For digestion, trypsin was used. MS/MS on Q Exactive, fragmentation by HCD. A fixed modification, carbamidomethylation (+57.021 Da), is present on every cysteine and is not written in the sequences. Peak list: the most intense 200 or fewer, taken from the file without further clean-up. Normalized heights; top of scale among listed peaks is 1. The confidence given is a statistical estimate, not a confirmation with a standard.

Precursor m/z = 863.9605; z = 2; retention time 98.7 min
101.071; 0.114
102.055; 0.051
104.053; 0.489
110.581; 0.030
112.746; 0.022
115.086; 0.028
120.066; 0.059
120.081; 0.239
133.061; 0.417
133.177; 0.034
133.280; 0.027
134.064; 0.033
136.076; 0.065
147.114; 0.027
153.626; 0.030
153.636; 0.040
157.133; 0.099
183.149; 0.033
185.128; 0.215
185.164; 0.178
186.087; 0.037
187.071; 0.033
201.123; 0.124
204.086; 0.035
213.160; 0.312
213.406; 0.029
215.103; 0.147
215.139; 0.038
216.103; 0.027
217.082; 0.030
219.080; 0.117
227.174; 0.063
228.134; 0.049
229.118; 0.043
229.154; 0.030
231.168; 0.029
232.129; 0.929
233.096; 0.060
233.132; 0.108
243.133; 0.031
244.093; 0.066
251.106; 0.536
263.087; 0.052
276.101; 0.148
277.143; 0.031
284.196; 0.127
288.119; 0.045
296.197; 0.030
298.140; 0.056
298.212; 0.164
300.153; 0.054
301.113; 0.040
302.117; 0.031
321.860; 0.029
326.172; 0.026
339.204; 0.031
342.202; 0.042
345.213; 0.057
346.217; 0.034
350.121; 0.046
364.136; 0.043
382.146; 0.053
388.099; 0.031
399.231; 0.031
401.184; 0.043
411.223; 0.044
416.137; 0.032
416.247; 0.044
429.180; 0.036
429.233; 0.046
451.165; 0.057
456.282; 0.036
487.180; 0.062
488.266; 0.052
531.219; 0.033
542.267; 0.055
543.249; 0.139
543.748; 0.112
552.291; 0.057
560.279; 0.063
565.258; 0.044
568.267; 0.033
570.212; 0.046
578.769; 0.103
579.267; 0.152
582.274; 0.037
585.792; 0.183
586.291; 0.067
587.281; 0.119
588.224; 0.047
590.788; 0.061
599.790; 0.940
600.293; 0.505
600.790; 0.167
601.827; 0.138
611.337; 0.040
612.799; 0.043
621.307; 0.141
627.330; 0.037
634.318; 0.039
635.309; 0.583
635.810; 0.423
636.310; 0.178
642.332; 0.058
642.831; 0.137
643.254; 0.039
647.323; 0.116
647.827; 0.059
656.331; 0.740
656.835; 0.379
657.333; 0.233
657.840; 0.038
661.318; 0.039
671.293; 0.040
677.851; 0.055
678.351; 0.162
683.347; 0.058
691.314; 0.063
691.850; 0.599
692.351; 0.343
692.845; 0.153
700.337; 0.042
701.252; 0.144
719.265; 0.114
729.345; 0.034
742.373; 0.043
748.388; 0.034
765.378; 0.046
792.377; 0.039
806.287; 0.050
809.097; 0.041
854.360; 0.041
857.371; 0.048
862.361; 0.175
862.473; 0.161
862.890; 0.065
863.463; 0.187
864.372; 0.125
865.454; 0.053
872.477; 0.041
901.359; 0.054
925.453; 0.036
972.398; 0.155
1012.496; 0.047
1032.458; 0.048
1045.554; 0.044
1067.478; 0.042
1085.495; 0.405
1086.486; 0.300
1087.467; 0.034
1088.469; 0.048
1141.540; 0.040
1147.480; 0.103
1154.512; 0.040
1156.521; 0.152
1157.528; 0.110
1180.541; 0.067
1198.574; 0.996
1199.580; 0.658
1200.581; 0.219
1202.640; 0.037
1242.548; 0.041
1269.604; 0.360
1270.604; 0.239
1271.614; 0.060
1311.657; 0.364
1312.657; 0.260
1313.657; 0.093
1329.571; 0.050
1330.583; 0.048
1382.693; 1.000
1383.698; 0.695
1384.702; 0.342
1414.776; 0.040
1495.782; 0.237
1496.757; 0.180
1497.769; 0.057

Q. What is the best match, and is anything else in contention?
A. GELSGHFEDLLLAIVN
Probability: 0.99

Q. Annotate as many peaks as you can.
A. 102.055 imm E; 120.081 imm F; 133.061 y1; 134.064 y1 isotope; 157.133 internal LA-CO; 185.128 internal LA; 185.164 internal IV-CO; 187.071 b2; 201.123 internal LS; 213.160 internal IV; 215.103 y2-NH3; 215.139 internal EL-CO; 227.174 internal LL; 229.118 internal DL; 232.129 y2; 233.132 y2 isotope; 243.133 internal EL; 284.196 internal AIV; 298.212 internal LLA; 300.153 b3; 342.202 internal DLL; 345.213 y3; 416.247 y4; 543.249 b10++; 543.748 b10++ isotope; 590.788 b11-H2O++; 599.790 b11++; 600.293 b11++ isotope; 600.790 b11++ 2nd isotope; 647.323 b12-H2O++; 647.827 b12-H2O++ isotope; 656.331 b12++; 656.835 b12++ isotope; 657.333 b12++ 2nd isotope; 657.840 b12++ 3rd isotope; 691.850 b13++; 692.351 b13++ isotope; 748.388 b14++; 857.371 b8; 972.398 b9; 1067.478 b10-H2O; 1085.495 b10; 1198.574 b11; 1199.580 b11 isotope; 1200.581 b11 2nd isotope; 1311.657 b12; 1312.657 b12 isotope; 1313.657 b12 2nd isotope; 1382.693 b13; 1383.698 b13 isotope; 1384.702 b13 2nd isotope; 1495.782 b14